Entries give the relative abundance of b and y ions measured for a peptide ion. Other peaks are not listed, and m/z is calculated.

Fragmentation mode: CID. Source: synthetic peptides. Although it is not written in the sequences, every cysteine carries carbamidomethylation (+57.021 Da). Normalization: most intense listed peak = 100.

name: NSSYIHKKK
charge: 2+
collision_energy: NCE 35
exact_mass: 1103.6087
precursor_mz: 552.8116
mz: [202.082, 270.684, 275.208, 289.114, 327.227, 403.303, 408.758, 415.711, 452.178, 479.759, 495.790, 540.362, 565.262, 653.446, 702.321, 816.509, 830.416, 903.541, 958.510]
intensity: [19, 12, 19, 3, 2, 20, 3, 6, 42, 100, 53, 39, 5, 33, 27, 33, 41, 36, 48]
ann: ["b2", "y4²⁺", "y2", "b3", "y5²⁺", "y3", "y6²⁺", "b7²⁺", "b4", "b8²⁺", "y8²⁺", "y4", "b5", "y5", "b6", "y6", "b7", "y7", "b8"]

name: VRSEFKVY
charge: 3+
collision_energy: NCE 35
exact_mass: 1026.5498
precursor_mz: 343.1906
mz: [128.592, 172.108, 182.081, 205.126, 236.629, 256.177, 278.660, 281.150, 310.164, 374.211, 386.697, 409.245, 423.745, 464.748, 472.251, 556.313, 619.320, 747.415]
intensity: [18, 3, 43, 6, 75, 56, 32, 7, 10, 10, 47, 52, 63, 100, 33, 93, 4, 6]
ann: ["b2²⁺", "b3²⁺", "y1", "y3²⁺", "b4²⁺", "b2", "y4²⁺", "y2", "b5²⁺", "b6²⁺", "y6²⁺", "y3", "b7²⁺", "y7²⁺", "b4", "y4", "b5", "b6"]

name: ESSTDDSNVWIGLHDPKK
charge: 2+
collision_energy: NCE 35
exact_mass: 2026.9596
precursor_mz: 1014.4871
mz: [372.261, 487.287, 520.189, 624.346, 635.216, 653.867, 697.383, 722.247, 737.430, 754.896, 771.347, 794.452, 812.410, 828.860, 836.290, 862.934, 877.387, 906.450, 907.536, 935.359, 941.434, 949.966, 1093.615, 1121.438, 1192.684, 1234.522, 1291.544, 1306.727, 1393.759, 1404.628, 1508.786, 1541.687, 1623.812, 1656.714, 1881.861]
intensity: [65, 9, 4, 23, 7, 3, 25, 10, 12, 32, 6, 70, 6, 4, 9, 7, 4, 23, 38, 19, 19, 20, 83, 9, 12, 13, 7, 4, 29, 6, 12, 12, 7, 100, 1]
ann: ["y3", "y4", "b5", "y5", "b6", "y11²⁺", "y12²⁺", "b7", "y6", "y13²⁺", "b14²⁺", "y7", "y14²⁺", "b15²⁺", "b8", "y15²⁺", "b16²⁺", "y16²⁺", "y8", "b9", "b17²⁺", "y17²⁺", "y9", "b10", "y10", "b11", "b12", "y11", "y12", "b13", "y13", "b14", "y14", "b15", "b17"]

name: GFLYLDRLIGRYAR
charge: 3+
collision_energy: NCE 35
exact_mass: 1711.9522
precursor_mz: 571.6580
mz: [175.119, 205.097, 246.156, 311.675, 318.181, 368.217, 409.219, 424.759, 433.232, 481.245, 489.774, 502.809, 546.316, 560.323, 594.329, 616.865, 622.342, 652.877, 698.396, 709.356, 734.409, 735.426, 754.938, 769.928, 828.473, 848.510, 865.457, 978.541]
intensity: [5, 11, 2, 4, 16, 7, 9, 28, 4, 28, 4, 100, 9, 30, 5, 7, 7, 14, 30, 11, 14, 11, 19, 11, 2, 7, 4, 4]
ann: ["y1", "b2", "y2", "y5²⁺", "b3", "y6²⁺", "y3", "y7²⁺", "b7²⁺", "b4", "b8²⁺", "y8²⁺", "b9²⁺", "y9²⁺", "b5", "y10²⁺", "y5", "b11²⁺", "y11²⁺", "b6", "b12²⁺", "y6", "y12²⁺", "b13²⁺", "y13²⁺", "y7", "b7", "b8"]

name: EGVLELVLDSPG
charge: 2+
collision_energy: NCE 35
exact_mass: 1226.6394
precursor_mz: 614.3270
mz: [173.092, 260.124, 286.140, 375.151, 399.224, 488.235, 528.266, 587.304, 641.350, 700.388, 740.419, 829.430, 853.503, 942.514, 968.530, 1055.562]
intensity: [1, 13, 2, 7, 3, 72, 13, 89, 16, 14, 100, 5, 27, 2, 28, 27]
ann: ["y2", "y3", "b3", "y4", "b4", "y5", "b5", "y6", "b6", "y7", "b7", "y8", "b8", "y9", "b9", "b10"]

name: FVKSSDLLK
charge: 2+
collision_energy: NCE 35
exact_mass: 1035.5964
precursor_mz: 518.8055
mz: [147.113, 244.658, 247.144, 260.197, 275.155, 331.690, 373.281, 375.239, 389.211, 395.737, 445.271, 445.753, 462.271, 488.308, 549.303, 575.340, 662.372, 664.330, 777.414, 790.467, 889.535, 890.498]
intensity: [2, 1, 17, 6, 2, 2, 37, 4, 3, 90, 21, 9, 15, 6, 2, 13, 82, 30, 9, 100, 7, 21]
ann: ["y1", "y4²⁺", "b2", "y2", "b5²⁺", "y6²⁺", "y3", "b3", "b7²⁺", "y7²⁺", "y8²⁺", "b8²⁺", "b4", "y4", "b5", "y5", "y6", "b6", "b7", "y7", "y8", "b8"]

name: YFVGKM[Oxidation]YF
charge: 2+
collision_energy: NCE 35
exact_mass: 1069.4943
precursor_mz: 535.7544
mz: [166.086, 311.139, 329.150, 371.683, 380.689, 410.207, 453.215, 454.223, 467.229, 476.185, 595.324, 604.280, 661.301, 742.359, 760.370, 905.423, 907.438]
intensity: [6, 62, 9, 2, 13, 15, 9, 5, 1, 3, 3, 3, 52, 10, 100, 26, 4]
ann: ["y1", "b2", "y2", "b6²⁺", "y6²⁺", "b3", "b7²⁺", "y7²⁺", "b4", "y3", "b5", "y4", "y5", "b6", "y6", "b7", "y7"]